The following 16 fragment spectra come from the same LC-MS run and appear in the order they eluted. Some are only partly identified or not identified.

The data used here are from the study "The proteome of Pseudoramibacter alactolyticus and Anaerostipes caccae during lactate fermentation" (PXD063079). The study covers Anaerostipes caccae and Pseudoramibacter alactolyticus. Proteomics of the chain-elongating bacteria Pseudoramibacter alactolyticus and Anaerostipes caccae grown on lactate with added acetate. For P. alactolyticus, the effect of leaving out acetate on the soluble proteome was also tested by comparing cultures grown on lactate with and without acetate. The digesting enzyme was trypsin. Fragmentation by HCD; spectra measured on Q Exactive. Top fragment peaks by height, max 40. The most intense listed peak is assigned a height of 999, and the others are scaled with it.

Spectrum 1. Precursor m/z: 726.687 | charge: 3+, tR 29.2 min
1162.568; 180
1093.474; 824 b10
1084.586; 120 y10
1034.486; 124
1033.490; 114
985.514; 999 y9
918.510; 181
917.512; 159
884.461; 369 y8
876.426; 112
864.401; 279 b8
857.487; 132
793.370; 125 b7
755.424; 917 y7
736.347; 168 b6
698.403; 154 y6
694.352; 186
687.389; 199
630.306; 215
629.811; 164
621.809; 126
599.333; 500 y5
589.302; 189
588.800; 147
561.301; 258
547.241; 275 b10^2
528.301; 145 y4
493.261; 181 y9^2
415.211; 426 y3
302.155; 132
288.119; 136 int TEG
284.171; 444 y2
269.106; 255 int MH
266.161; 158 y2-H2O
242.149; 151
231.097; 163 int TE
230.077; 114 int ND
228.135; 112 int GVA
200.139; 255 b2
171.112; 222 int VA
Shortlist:
  AKVNC[Carbamidomethyl]YGANDVTEGVAIMHK via the M+1 peak 0.99
PTMs: carbamidomethylation on C5; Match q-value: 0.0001; Measured neutral mass: 2177.039 Da (M+1 peak)

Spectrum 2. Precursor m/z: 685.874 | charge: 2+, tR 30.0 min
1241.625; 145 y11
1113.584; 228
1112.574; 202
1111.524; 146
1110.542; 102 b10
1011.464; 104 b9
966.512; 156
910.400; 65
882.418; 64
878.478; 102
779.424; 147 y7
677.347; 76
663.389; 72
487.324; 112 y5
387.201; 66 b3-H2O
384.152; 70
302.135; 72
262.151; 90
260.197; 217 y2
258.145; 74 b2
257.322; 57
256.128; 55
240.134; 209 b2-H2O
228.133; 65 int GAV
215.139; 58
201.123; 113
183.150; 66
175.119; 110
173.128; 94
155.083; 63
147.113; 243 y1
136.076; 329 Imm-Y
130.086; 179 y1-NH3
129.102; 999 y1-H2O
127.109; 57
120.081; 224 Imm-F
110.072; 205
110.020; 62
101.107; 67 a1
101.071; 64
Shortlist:
  KEFSVYEGAVLK via the M+1 peak 0.99
PTMs: none; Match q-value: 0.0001; Measured neutral mass: 1369.733 Da (M+1 peak)

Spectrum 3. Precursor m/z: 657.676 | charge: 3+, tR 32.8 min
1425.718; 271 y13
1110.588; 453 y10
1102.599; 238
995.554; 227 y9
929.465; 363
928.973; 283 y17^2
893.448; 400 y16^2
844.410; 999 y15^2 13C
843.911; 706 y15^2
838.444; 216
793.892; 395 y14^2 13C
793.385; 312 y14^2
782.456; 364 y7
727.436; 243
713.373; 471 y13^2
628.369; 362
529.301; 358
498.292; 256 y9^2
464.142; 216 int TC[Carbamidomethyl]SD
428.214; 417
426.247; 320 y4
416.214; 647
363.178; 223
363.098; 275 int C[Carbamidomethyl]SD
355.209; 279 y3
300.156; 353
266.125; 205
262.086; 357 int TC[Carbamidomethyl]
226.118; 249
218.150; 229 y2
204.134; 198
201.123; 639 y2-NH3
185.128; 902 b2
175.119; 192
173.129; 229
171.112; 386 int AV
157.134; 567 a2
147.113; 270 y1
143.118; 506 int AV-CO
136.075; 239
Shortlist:
  IAVTC[Carbamidomethyl]SDLDNVDKIAHAK via the M+1 peak 0.99
PTMs: carbamidomethylation on C5; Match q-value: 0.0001; Measured neutral mass: 1970.006 Da (M+1 peak)

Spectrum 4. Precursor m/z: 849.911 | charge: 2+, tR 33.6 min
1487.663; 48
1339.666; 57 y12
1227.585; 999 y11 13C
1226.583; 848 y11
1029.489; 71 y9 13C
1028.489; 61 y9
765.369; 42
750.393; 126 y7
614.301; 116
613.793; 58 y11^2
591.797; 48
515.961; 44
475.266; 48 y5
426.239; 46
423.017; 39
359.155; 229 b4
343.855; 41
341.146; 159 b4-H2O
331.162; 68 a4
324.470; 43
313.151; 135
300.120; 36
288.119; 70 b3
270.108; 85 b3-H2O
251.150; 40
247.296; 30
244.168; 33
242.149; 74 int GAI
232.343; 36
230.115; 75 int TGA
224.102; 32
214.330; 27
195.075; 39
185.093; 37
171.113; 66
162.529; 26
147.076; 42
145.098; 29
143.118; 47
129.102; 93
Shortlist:
  ETGAIPTYDFQASAAR via the M+1 peak 0.90
PTMs: none; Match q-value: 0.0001; Measured neutral mass: 1697.807 Da (M+1 peak)

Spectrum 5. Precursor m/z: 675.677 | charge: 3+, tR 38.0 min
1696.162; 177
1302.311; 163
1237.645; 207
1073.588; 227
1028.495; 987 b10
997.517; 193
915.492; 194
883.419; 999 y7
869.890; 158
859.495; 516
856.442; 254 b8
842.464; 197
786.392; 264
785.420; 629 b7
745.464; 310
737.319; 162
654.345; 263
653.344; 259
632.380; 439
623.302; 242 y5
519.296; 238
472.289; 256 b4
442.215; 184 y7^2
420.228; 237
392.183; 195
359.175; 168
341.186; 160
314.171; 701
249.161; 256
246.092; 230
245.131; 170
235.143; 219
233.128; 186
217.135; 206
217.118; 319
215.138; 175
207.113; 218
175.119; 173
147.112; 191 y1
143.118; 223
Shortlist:
  TRLTPTDAN[Deamidated]GIPYFEEAK via the M+1 peak 0.90
PTMs: deamidation on N9; Measured neutral mass: 2024.009 Da (M+1 peak)

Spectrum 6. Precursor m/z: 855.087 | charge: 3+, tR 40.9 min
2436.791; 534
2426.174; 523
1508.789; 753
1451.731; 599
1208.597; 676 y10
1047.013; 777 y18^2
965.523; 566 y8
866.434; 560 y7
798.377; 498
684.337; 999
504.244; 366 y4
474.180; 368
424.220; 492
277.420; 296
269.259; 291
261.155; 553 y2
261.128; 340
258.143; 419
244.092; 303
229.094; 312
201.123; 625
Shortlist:
  AVNNAGEVELDLENEVAYKDQNK via the M+1 peak 0.90
PTMs: none; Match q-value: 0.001; Measured neutral mass: 2562.239 Da (M+1 peak)

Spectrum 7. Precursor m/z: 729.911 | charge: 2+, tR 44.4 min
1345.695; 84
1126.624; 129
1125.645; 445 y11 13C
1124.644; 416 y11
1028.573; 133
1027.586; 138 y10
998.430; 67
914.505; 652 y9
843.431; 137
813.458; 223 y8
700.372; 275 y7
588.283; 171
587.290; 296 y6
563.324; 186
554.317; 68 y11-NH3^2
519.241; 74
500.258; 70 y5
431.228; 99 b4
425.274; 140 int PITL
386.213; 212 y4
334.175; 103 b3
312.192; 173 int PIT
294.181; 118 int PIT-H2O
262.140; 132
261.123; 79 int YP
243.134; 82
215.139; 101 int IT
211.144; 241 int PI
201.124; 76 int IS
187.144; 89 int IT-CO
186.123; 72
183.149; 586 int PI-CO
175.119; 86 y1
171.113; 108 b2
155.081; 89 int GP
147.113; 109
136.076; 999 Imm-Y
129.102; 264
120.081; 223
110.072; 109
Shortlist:
  IGYPITLISNGPGR via the M+1 peak 0.99
PTMs: none; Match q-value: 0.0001; Measured neutral mass: 1457.807 Da (M+1 peak)

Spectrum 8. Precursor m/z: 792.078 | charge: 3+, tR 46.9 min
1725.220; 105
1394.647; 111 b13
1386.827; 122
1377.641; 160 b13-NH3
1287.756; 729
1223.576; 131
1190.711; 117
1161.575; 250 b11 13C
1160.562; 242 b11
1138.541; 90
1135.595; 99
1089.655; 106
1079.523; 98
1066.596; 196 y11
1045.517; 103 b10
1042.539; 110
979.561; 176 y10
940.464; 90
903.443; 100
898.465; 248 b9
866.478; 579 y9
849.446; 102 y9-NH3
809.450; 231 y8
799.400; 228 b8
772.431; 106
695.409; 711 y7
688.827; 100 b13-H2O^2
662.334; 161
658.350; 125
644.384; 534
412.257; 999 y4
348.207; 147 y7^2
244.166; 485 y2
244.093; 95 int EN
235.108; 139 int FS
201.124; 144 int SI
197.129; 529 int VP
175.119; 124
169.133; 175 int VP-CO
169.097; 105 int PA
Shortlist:
  AKEVGAENVFDFSIGNPSVPAPK via the M+1 peak 0.99
PTMs: none; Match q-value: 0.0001; Measured neutral mass: 2373.212 Da (M+1 peak)

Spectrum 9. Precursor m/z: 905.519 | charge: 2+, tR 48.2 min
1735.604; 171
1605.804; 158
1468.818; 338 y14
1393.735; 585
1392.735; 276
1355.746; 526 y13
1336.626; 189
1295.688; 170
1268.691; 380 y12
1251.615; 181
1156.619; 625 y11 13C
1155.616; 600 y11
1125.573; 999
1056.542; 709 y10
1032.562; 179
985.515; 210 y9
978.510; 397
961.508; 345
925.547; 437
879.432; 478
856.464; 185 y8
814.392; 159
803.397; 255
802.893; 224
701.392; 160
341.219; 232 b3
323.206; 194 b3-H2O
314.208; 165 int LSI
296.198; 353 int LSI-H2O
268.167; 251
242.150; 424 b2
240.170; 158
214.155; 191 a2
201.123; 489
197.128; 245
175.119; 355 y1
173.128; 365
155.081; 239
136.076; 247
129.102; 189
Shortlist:
  QIVLSIVAENNPGVLSR via the M+1 peak 0.99
PTMs: none; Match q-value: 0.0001; Measured neutral mass: 1809.023 Da (M+1 peak)

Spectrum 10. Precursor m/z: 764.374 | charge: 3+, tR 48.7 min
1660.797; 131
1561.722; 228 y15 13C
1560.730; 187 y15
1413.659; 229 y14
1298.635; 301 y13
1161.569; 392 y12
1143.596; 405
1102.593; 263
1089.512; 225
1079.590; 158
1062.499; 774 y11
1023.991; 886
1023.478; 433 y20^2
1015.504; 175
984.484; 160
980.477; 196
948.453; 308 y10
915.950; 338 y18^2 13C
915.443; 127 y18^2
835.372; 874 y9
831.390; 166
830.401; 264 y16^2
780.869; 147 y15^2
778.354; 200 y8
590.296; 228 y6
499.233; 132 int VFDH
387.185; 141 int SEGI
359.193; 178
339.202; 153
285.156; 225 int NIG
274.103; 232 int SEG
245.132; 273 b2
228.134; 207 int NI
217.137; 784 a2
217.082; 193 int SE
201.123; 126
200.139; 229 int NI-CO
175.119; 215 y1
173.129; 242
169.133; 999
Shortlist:
  LMSEGIVFDHVNIGGMGVSGDR via the M+1 peak 0.99
PTMs: none; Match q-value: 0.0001; Measured neutral mass: 2290.100 Da (M+1 peak)

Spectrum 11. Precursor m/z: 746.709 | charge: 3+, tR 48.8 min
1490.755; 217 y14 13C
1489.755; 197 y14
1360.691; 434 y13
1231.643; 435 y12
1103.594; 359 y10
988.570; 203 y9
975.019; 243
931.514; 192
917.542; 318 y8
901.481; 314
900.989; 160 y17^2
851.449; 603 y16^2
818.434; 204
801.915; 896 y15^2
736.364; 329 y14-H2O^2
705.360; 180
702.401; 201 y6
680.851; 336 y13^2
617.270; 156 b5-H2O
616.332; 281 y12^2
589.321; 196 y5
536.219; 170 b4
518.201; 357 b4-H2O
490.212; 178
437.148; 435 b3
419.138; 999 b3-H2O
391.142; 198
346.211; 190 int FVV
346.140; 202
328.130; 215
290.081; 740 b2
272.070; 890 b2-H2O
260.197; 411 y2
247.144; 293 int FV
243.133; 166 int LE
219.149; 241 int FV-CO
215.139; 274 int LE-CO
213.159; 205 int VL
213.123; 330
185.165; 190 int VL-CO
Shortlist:
  EC[Carbamidomethyl]FVVLEEGADASKIEAEIK via the M+1 peak 0.99
PTMs: carbamidomethylation on C2; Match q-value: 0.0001; Measured neutral mass: 2237.105 Da (M+1 peak)

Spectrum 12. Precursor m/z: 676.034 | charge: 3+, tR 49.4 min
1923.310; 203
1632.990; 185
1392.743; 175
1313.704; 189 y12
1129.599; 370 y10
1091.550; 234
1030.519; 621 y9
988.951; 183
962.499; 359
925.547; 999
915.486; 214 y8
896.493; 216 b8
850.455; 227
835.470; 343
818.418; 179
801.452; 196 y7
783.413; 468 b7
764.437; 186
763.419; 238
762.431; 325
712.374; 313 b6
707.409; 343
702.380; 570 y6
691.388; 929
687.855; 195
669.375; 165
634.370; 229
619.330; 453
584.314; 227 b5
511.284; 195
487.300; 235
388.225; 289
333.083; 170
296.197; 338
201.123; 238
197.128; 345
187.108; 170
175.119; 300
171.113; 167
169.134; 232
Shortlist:
  NKNQVQAIVDNVQDALQK via the M+1 peak 0.90
PTMs: none; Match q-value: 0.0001; Measured neutral mass: 2025.080 Da (M+1 peak)

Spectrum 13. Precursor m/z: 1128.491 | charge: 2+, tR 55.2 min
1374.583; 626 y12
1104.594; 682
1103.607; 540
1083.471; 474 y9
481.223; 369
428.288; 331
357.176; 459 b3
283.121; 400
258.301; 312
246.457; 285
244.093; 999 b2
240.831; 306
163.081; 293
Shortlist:
  DQLTEFFGAYATEEETM[Oxidation]EK via the M+1 peak 0.60
Measured neutral mass: 2254.967 Da (M+1 peak)

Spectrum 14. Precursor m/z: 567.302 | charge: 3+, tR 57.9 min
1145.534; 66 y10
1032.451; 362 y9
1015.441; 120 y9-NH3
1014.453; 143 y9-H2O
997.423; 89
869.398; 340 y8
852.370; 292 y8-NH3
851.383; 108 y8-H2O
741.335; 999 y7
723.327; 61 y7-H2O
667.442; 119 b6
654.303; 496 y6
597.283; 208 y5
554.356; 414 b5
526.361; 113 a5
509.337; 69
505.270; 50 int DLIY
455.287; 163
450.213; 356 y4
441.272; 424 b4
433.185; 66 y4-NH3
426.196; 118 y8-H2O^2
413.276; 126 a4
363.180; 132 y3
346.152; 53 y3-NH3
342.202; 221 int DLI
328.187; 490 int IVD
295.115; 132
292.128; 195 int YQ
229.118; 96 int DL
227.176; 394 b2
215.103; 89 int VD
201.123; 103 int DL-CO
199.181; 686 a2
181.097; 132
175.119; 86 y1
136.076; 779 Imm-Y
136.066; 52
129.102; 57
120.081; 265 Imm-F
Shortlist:
  LIVDLIYQSGFSGMR via the M+1 peak 0.99
PTMs: none; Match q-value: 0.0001; Measured neutral mass: 1698.884 Da (M+1 peak)

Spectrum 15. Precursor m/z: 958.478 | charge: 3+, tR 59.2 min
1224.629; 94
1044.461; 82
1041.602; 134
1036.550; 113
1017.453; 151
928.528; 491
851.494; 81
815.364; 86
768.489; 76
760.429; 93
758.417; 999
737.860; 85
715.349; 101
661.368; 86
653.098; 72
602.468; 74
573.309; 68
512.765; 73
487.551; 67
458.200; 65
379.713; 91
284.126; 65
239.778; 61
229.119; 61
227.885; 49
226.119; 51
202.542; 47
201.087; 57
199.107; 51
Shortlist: unidentified
Measured neutral mass: 2872.412 Da

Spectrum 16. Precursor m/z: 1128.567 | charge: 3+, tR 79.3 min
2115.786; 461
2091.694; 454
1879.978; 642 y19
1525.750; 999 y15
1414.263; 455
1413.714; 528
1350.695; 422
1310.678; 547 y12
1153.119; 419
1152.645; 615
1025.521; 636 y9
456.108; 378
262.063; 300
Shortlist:
  ENQSVC[Carbamidomethyl]VFDPVDLGIALGSAVSVASLNHVDNR via the M+1 peak 0.55
Measured neutral mass: 3382.679 Da (M+1 peak)